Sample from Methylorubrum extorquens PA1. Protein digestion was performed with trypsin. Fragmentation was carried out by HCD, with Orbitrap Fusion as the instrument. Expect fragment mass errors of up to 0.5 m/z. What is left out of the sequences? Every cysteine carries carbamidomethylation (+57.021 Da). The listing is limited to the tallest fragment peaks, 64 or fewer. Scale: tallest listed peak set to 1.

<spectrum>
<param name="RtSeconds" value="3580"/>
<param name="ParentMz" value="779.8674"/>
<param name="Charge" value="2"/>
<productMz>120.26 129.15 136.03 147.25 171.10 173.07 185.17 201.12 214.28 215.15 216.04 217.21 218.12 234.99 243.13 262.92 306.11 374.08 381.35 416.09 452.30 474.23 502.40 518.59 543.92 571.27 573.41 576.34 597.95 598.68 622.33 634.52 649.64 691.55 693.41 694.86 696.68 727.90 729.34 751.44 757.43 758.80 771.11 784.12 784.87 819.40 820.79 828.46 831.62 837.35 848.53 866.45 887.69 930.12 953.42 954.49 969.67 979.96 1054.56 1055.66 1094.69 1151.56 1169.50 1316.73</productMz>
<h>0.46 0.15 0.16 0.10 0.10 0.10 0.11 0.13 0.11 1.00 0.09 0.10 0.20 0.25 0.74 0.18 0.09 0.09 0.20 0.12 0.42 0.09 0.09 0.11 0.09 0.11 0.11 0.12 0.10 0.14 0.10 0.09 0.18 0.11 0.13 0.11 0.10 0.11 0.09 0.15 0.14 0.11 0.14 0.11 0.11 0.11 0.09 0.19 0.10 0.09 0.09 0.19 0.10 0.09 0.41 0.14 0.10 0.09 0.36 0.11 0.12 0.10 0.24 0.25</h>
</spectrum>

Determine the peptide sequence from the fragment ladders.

The neutral mass calculated from the precursor m/z 779.8674 and charge 2+ is 1557.720 Da.

From a start of water plus a proton (19.018), the y ions read from the C-terminal end:
y1 147.25: +128.23 = K/Q
y2 218.12: +70.87 = A
y3 381.35: +163.23 = Y
y4 452.30: +70.95 = A
y6 622.33: +170.03 = possibly A + V, or G + L/I
y7 751.44: +129.11 = E
y8 866.45: +115.01 = D
y9 953.42: +86.97 = S
y10 1054.56: +101.14 = T
y11 1169.50: +114.94 = D
y12 1316.73: +147.23 = F
The last y ion falls 242.00 short of MH+, which corresponds to possibly E + L/I, or K/Q + N

b ions: N-terminus first, starting mass one proton (1.007):
b2 243.13: +242.12 = possibly E + L/I, or K/Q + N
b ion 693.41: +450.28 = residues left unassigned

Together the steps give {242.12}FDTSDE{170.03}AYA(K/Q), with each open stretch written as its mass.

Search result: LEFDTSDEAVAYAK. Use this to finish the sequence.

Gap 242.12 -> LE (242.127)
Gap 170.03 -> AV (170.106)
The peptide's calculated mass is 1557.720 Da.

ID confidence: 99%
Interpreted peaks: imm(F) 120.26 | y1-18 129.15 | imm(Y) 136.03 | y1 147.25 | y2-17 201.12 | a2 215.15 | y2 218.12 | b2 243.13 | y3 381.35 | y4 452.30 | y6 622.33 | b6 693.41 | y7 751.44 | precursor-18^2+ 771.11 | y8-18 848.53 | y8 866.45 | y9 953.42 | y9 isotope 954.49 | y10 1054.56 | y10 isotope 1055.66 | y11-18 1151.56 | y11 1169.50 | y12 1316.73